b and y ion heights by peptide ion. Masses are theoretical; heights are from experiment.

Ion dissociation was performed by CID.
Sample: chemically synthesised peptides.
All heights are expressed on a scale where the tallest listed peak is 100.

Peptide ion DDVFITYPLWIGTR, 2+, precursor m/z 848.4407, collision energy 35
[330.130, 13](b3) [333.188, 8](y3) [446.272, 14](y4) [477.198, 23](b4) [590.282, 29](b5) [632.352, 10](y5)
[683.880, 16](y11^2) [691.330, 28](b6) [733.414, 4](y12^2) [745.436, 3](y6) [790.927, 2](y13^2) [842.488, 47](y7)
[854.393, 2](b7) [1005.552, 71](y8) [1064.530, 3](b9) [1106.599, 100](y9) [1219.683, 23](y10) [1250.609, 6](b10)
[1363.693, 6](b11) [1366.752, 6](y11)

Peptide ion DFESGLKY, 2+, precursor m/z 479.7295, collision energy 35
[182.081, 61](y1) [263.103, 55](b2) [310.176, 45](y2) [348.682, 8](y6^2) [389.193, 16](b7^2) [392.145, 28](b3)
[422.216, 18](y7^2) [423.260, 18](y3) [536.199, 4](b5) [567.314, 64](y5) [649.283, 84](b6) [696.356, 100](y6)
[777.378, 85](b7)

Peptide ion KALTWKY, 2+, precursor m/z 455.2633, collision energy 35
[182.081, 61](y1) [200.139, 9](b2) [299.155, 2](y4^2) [300.679, 1](b5^2) [310.176, 23](y2) [313.223, 17](b3)
[355.697, 6](y5^2) [364.726, 10](b6^2) [414.271, 14](b4) [496.255, 19](y3) [597.303, 32](y4) [600.350, 81](b5)
[710.387, 61](y5) [728.445, 100](b6) [781.424, 98](y6)

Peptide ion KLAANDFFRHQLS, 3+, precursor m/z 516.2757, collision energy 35
[219.134, 2](y2) [242.186, 2](b2) [347.193, 1](y3) [394.214, 1](y6^2) [467.748, 30](y7^2) [484.251, 2](y4)
[498.303, 2](b5) [532.288, 2](b9^2) [582.283, 2](y9^2) [600.817, 23](b10^2) [613.330, 11](b6) [617.802, 4](y10^2)
[640.353, 3](y5) [653.320, 35](y11^2) [664.847, 24](b11^2) [709.862, 100](y12^2) [721.389, 6](b12^2) [787.421, 3](y6)

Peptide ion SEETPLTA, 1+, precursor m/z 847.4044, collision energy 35
[401.239, 100](y4) [447.172, 5](b4) [502.287, 13](y5) [544.225, 3](b5) [631.330, 9](y6) [657.309, 37](b6)
[758.357, 99](b7)

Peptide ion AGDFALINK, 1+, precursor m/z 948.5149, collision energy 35
[374.240, 23](y3) [391.161, 5](b4) [462.198, 23](b5) [487.324, 23](y4) [558.361, 13](y5) [575.282, 100](b6)
[688.366, 56](b7) [705.429, 68](y6) [802.409, 14](b8) [820.456, 11](y7) [877.478, 1](y8)

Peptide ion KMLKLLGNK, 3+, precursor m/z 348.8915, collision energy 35
[130.575, 3](b2^2) [147.113, 3](y1) [216.134, 4](y4^2) [272.676, 15](y5^2) [307.707, 4](b5^2) [318.177, 26](y3)
[364.249, 3](b6^2) [373.227, 4](b3) [393.266, 20](y7^2) [431.261, 28](y4) [458.786, 100](y8^2) [501.322, 9](b4)
[544.345, 9](y5) [672.440, 4](y6)

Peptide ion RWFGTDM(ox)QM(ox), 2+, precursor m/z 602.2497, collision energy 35
[294.112, 12](y2) [343.188, 15](b2) [382.180, 5](b6^2) [441.147, 10](y3) [455.697, 78](b7^2) [490.256, 34](b3)
[519.727, 100](b8^2) [547.278, 10](b4) [556.174, 17](y4) [648.325, 24](b5) [657.222, 5](y5) [714.243, 24](y6)
[763.352, 15](b6) [861.312, 20](y7) [910.388, 27](b7) [1038.446, 27](b8) [1047.391, 12](y8)